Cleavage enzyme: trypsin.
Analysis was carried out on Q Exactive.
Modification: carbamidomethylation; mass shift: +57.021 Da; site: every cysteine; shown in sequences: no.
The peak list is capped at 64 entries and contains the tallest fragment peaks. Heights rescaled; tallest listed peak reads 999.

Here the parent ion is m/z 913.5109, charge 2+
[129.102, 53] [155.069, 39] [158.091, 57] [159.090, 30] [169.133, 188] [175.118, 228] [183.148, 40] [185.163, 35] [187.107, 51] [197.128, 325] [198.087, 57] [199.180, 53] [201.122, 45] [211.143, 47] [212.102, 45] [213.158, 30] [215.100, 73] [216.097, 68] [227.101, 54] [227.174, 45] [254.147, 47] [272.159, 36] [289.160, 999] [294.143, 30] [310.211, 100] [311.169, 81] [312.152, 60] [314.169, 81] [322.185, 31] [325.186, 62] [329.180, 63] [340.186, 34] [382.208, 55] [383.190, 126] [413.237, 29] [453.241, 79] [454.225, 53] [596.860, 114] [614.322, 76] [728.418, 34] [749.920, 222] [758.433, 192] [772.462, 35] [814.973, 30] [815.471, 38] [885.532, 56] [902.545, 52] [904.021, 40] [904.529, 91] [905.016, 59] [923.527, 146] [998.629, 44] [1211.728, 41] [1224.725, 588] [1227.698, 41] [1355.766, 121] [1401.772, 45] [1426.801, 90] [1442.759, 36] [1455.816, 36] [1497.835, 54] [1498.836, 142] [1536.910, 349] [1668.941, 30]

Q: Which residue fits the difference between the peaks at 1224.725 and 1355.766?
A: A gap of 131.041 fits methionine (M), residue mass 131.040.

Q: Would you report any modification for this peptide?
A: No modifications to list.

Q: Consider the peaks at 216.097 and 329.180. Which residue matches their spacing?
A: The gap equals 113.083 and corresponds to leucine or isoleucine (L/I), which has a residue mass of 113.084.

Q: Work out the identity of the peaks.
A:
m/z 175.118: y1+ +R
m/z 772.462: y7+
m/z 998.629: y9+ +IL
m/z 1224.725: y11+ +PE
m/z 1355.766: y12+ +M
m/z 1426.801: y13+ +A
m/z 1497.835: y14+ +A
m/z 216.097: b2+ +QS
m/z 329.180: b3+ +L
m/z 158.091: y1-NH3+
m/z 198.087: b2-H2O+
m/z 311.169: b3-H2O+
m/z 312.152: b3-NH3+
m/z 382.208: b4-H2O+
m/z 383.190: b4-NH3+
m/z 453.241: b5-H2O+
m/z 454.225: b5-NH3+
m/z 254.147: int(SLA-H2O)
m/z 272.159: int(SLA)
m/z 340.186: int(PEI)

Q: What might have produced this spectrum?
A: QSLAAMPEILAQLTALR, firm

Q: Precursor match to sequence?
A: The calculated value is m/z 913.5139, and the resulting error is -3.2 ppm.

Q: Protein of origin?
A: DNA mismatch repair protein MutS (mutS, A0A0K2GIR2), residues 388 to 404.

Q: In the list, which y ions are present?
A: y1, y7, y9, y11, y12, y13 and y14.